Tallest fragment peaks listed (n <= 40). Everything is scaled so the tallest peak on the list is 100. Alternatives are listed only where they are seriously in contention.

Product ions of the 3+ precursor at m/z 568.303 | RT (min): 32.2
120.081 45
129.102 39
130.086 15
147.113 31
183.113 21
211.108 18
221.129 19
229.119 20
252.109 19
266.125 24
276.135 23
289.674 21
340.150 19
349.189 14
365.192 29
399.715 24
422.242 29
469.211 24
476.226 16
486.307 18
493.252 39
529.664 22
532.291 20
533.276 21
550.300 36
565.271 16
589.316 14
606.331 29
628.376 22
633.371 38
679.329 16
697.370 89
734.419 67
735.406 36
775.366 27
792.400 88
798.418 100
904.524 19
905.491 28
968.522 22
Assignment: LNHQLEGLTFQM[Oxidation]KK, very high
Modifications: oxidation on M12; Calculated monoisotopic mass: 1701.8872 Da; Cleavages seen: 10 of 13; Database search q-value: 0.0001; Protein match: Apolipoprotein A-IV (APOA4, P06727); Protein positions: 234-247; Order not fixed by the main ion series: L1-H3, M12-K13
Fragment matches: y1 (147.113), y3 (422.242), y4 (550.300), y5 (697.370), y5++ (349.189), y6 (798.418), y6++ (399.715), y8 (968.522), b3 (365.192), b4 (493.252), b5 (606.331), b7 (792.400), b8 (905.491), y1-H2O (129.102), y1-NH3 (130.086), y4-CH4SO (486.307), y4-H2O (532.291), y4-NH3 (533.276), y5-CH4SO (633.371), y6-CH4SO (734.419), y8-CH4SO (904.524), b2-NH3 (211.108), b4-NH3 (476.226), b5-NH3 (589.316), b7-NH3 (775.366), int. NH (252.109), int. HQ (266.125), int. FQ (276.135), imm F (120.081)

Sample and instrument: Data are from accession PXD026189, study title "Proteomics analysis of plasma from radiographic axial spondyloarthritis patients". The sample is from Homo sapiens. Recorded for this sample: material: depleted plasma; treatment: adalimumab; clinical group: axial spondyloarthritis, non-responder. The digestion used trypsin. The spectra were recorded on Q Exactive HF.